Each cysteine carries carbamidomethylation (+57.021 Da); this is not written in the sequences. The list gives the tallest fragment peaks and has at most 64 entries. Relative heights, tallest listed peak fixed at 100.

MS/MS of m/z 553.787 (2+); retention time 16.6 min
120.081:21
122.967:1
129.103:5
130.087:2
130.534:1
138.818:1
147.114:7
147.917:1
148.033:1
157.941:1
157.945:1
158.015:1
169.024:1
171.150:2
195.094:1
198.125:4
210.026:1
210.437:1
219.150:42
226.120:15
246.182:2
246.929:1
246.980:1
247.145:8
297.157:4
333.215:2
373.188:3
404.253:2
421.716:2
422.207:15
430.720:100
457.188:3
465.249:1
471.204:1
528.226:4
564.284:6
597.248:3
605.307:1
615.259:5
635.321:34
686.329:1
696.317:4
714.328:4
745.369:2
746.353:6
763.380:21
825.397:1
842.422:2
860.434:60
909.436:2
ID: FVPQACASVK
Probability: 99%
Other contenders: none in contention
Mods: only the fixed ones | Theoretical neutral mass: 1105.5590 Da | Share of listed intensity explained: 92% | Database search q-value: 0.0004 | Organism: Kuenenia stuttgartiensis | Residues the ladder does not order: F1-V2
Peak labels:
120.081:21 = Imm-F
122.967:1 = unassigned
129.103:5 = y1-H2O
130.087:2 = y1-NH3
130.534:1 = unassigned
138.818:1 = unassigned
147.114:7 = y1
147.917:1 = unassigned
148.033:1 = unassigned
157.941:1 = unassigned
157.945:1 = unassigned
158.015:1 = unassigned
169.024:1 = unassigned
171.150:2 = unassigned
195.094:1 = unassigned
198.125:4 = PQ-CO internal
210.026:1 = unassigned
210.437:1 = unassigned
219.150:42 = a2
226.120:15 = PQ internal
246.182:2 = y2
246.929:1 = unassigned
246.980:1 = unassigned
247.145:8 = b2
297.157:4 = PQA internal
333.215:2 = y3
373.188:3 = y7-H2O++
404.253:2 = y4
421.716:2 = y8-H2O++
422.207:15 = y8-NH3++
430.720:100 = y8++
457.188:3 = PQAC internal
465.249:1 = unassigned
471.204:1 = unassigned
528.226:4 = PQACA internal
564.284:6 = y5
597.248:3 = unassigned
605.307:1 = unassigned
615.259:5 = PQACAS internal
635.321:34 = y6
686.329:1 = unassigned
696.317:4 = unassigned
714.328:4 = unassigned
745.369:2 = y7-H2O
746.353:6 = y7-NH3
763.380:21 = y7
825.397:1 = unassigned
842.422:2 = y8-H2O
860.434:60 = y8
909.436:2 = unassigned

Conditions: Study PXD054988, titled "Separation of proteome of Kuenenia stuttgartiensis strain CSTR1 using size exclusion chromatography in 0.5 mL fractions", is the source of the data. The sample is from Candidatus Kuenenia stuttgartensis. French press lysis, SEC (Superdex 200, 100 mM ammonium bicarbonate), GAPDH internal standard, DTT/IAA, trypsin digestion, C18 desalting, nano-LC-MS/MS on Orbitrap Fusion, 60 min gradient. Conditions of this sample: run type: fraction series; strain: CSTR1; material: cell extract; extract: size exclusion fraction F18 (0.5 mL); fraction: F18. Digested with trypsin. Run on Orbitrap Fusion, fragmented with HCD.